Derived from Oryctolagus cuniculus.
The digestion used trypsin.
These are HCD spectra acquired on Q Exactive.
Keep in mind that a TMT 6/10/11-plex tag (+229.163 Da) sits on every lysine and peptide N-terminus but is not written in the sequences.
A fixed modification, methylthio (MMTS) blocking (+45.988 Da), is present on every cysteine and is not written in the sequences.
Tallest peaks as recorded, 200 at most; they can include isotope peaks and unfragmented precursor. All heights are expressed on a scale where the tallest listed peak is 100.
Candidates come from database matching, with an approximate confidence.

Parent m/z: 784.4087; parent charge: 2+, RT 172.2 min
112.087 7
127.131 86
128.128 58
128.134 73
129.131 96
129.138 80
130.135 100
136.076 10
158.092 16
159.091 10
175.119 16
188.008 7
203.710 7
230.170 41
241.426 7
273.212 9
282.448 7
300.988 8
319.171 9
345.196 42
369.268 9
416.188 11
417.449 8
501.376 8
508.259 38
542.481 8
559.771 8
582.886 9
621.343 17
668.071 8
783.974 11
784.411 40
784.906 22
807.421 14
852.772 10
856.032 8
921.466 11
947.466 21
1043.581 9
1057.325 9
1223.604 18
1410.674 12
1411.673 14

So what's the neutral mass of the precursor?
First m/z − 1.00728, then × 2: 1566.803 Da.

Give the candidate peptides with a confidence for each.
DYIWNTLNSGR
Probability: 99%

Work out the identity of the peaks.
130.135 (tag reporter), 129.131 (tag reporter), 127.131 (tag reporter), 129.138 (tag reporter), 128.134 (tag reporter), 128.128 (tag reporter), 345.196 (b(1)), 230.170 (intact tag), 508.259 (b(2)), 947.466 (y(8)), 1223.604 (y(10)), 621.343 (b(3)), 175.119 (y(1)), 158.092 (y(1)-NH3), 807.421 (b(4)), 416.188 (y(4)-NH3), 921.466 (b(5)), 159.091 (W immonium), 136.076 (Y immonium), 319.171 (y(3)), 112.087 (R-NH3 immonium)

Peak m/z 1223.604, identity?
The peak at m/z 1223.604 is y(10): the last 10 residues (YIWNTLNSGR), charge 1+.